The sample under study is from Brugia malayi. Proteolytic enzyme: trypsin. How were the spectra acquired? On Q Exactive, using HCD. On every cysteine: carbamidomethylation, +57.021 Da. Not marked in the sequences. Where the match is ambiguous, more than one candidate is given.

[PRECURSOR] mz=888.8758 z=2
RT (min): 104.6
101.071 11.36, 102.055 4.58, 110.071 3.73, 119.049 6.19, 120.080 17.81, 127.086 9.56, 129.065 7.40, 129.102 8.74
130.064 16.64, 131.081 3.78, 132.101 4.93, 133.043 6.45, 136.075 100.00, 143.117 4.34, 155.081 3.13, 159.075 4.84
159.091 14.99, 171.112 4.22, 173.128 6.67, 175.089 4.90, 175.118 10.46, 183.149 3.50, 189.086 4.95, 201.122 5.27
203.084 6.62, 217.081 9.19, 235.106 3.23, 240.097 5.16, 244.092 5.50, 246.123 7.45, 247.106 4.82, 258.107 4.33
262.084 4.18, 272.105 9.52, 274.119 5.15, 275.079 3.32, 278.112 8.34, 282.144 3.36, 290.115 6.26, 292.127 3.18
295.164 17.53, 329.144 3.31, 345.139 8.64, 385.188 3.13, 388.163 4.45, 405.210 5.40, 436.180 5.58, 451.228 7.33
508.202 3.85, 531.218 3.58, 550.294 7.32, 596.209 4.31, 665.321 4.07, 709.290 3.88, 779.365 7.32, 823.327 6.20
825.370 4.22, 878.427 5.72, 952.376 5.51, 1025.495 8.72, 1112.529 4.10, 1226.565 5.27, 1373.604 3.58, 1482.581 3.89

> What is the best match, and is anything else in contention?
* SAYNCLNEWSEQYI, 0.90

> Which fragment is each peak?
- 136.075: imm(Y)
- 295.164: y2
- 159.091: imm(W)
- 101.071: imm(Q)
- 345.139: internal SEQ
- 133.043: imm(C(cam))
- 823.327: b7
- 436.180: b4
- 952.376: b8
- 405.210: y3-18
- 132.101: y1
- 159.075: b2
- 102.055: imm(E)
- 388.163: internal NCL
- 596.209: b5
- 825.370: y6
- 1482.581: b12
- 709.290: b6
- 508.202: internal SEQY
- 131.081: a2
- 531.218: internal WSEQ

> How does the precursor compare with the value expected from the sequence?
Calculated m/z 888.8803 implies an error of -5.1 ppm.

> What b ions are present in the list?
b2, b4, b5, b6, b7, b8 and b12.

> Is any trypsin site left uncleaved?
None present.